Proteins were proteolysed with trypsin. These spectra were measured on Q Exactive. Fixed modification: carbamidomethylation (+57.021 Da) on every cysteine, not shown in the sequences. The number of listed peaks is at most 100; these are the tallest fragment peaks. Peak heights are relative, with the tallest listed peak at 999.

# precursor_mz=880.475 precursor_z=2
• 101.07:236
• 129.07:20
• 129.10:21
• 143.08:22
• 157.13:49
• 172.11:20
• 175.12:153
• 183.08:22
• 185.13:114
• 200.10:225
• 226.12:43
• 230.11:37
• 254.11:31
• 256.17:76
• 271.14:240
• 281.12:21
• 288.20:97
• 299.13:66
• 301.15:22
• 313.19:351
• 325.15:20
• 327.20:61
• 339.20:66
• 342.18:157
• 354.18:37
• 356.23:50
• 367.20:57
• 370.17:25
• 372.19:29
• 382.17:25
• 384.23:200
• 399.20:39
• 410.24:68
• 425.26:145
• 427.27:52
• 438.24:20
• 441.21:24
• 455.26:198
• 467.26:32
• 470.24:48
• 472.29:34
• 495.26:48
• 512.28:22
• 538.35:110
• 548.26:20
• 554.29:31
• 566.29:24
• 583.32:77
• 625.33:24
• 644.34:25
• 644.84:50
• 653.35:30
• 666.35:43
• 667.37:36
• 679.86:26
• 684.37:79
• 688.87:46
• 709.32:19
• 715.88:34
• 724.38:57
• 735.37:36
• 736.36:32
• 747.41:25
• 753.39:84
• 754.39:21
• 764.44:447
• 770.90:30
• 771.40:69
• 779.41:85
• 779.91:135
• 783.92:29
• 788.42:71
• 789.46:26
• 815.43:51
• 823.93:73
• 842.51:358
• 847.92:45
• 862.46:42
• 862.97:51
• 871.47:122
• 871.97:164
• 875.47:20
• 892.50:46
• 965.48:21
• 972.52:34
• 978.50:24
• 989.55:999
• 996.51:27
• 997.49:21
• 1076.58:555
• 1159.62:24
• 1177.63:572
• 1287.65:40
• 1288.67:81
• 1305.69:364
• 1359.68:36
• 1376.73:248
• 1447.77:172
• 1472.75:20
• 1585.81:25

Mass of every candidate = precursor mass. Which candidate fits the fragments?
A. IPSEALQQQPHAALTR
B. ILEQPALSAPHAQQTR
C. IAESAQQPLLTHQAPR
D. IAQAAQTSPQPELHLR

(D)

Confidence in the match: confident
Peak annotations: Q immonium = 101.07 | internal AA = 143.08 | a(2) = 157.13 | internal AQ-CO = 172.11 | y(1) = 175.12 | b(2) = 185.13 | internal AQ = 200.10 | internal PQ = 226.12 | internal QT = 230.11 | internal AQA = 271.14 | y(2) = 288.20 | internal AQT = 301.15 | b(3) = 313.19 | internal AQAA = 342.18 | a(4) = 356.23 | b(4)-NH3 = 367.20 | internal AAQT = 372.19 | b(4) = 384.23 | internal QAAQ = 399.20 | y(3) = 425.26 | a(5) = 427.27 | b(5)-NH3 = 438.24 | b(5) = 455.26 | y(4) = 538.35 | b(6)-NH3 = 566.29 | b(6) = 583.32 | y(11)²⁺ = 653.35 | b(7)-H2O = 666.35 | y(12)-H2O²⁺ = 679.86 | b(7) = 684.37 | y(12)²⁺ = 688.87 | y(13)-NH3²⁺ = 715.88 | y(13)²⁺ = 724.38 | b(8)-H2O = 753.39 | y(6) = 764.44 | b(8) = 771.40 | y(14)-H2O²⁺ = 779.41 | y(14)-NH3²⁺ = 779.91 | y(14)²⁺ = 788.42 | y(15)-NH3²⁺ = 815.43 | y(15)²⁺ = 823.93 | precursor-H2O²⁺ = 871.47 | precursor-NH3²⁺ = 871.97 | y(7)-NH3 = 875.47 | y(7) = 892.50 | y(8)-NH3 = 972.52 | b(10)-H2O = 978.50 | y(8) = 989.55 | b(10) = 996.51 | y(9) = 1076.58 | y(10)-H2O = 1159.62 | y(10) = 1177.63 | y(11)-NH3 = 1288.67 | y(11) = 1305.69 | y(12) = 1376.73 | y(13) = 1447.77 | b(14) = 1472.75